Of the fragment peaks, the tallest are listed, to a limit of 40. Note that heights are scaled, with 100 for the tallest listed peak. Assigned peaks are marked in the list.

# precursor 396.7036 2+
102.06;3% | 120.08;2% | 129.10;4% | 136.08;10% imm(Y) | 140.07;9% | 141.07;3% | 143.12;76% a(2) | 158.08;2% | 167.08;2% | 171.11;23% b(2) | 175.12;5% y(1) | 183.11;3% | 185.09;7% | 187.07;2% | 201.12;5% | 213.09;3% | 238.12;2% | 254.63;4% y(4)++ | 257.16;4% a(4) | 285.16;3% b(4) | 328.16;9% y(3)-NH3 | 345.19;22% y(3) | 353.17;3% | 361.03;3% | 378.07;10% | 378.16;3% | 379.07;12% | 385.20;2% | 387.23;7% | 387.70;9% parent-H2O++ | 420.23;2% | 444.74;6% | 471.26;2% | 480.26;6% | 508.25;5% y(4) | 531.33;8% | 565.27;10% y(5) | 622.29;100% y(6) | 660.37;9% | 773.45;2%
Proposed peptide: GLGGYP[+15.9949]GR (likely)

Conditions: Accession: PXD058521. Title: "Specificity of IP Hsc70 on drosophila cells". This one is from Drosophila melanogaster. Sample conditions: material: cells. Protease: trypsin. Spectra were recorded on Q Exactive HF using HCD fragmentation.